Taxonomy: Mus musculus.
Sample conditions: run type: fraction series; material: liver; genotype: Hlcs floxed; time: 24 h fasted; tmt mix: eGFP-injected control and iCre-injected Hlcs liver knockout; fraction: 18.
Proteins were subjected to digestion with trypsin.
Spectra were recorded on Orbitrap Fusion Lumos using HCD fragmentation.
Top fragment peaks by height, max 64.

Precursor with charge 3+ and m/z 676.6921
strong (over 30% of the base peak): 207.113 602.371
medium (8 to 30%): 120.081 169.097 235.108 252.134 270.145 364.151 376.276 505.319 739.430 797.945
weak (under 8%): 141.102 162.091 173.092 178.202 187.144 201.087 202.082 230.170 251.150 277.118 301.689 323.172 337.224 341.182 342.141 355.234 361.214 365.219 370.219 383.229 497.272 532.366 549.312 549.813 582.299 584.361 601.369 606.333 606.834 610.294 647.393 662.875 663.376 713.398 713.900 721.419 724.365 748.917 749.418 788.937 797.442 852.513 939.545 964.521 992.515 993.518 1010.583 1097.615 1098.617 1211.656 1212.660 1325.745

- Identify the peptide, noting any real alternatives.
  #1 SFEAPATINSASLHPEK[TMT6plex] - 99%

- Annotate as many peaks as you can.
  376.276 (y_1) | 505.319 (y_2) | 602.371 (y_3) | 301.689 (y_3(2+)) | 739.430 (y_4) | 370.219 (y_4(2+)) | 852.513 (y_5) | 939.545 (y_6) | 1010.583 (y_7) | 1097.615 (y_8) | 549.312 (y_8(2+)) | 1211.656 (y_9) | 606.333 (y_9(2+)) | 662.875 (y_10(2+)) | 713.398 (y_11(2+)) | 748.917 (y_12(2+)) | 797.442 (y_13(2+)) | 235.108 (b_2) | 364.151 (b_3) | 584.361 (y_3-18) | 721.419 (y_4-18) | 361.214 (y_4-18(2+)) | 788.937 (y_13-17(2+)) | 207.113 (a_2) | 141.102 (AP-28 internal) | 169.097 (AP internal) | 173.092 (AT internal) | 201.087 (EA internal) | 202.082 (NS internal) | 251.150 (LH internal) | 252.134 (PAT-18 internal) | 270.145 (PAT internal) | 277.118 (FE internal) | 341.182 (APAT internal) | 383.229 (PATI internal) | 497.272 (PATIN internal) | 120.081 (imm(F)) | 230.170 (intact tag) | 549.813 (y_8(2+) iso1) | 663.376 (y_10(2+) iso1) | 1098.617 (y_8 iso1) | 1212.660 (y_9 iso1)

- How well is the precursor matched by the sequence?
  By calculation the m/z is 676.6915, which means an error of +0.9 ppm.

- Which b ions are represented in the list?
  b2 and b3.

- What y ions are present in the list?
  y1, y2, y3, y4, y5, y6, y7, y8, y9, y10, y11, y12 and y13.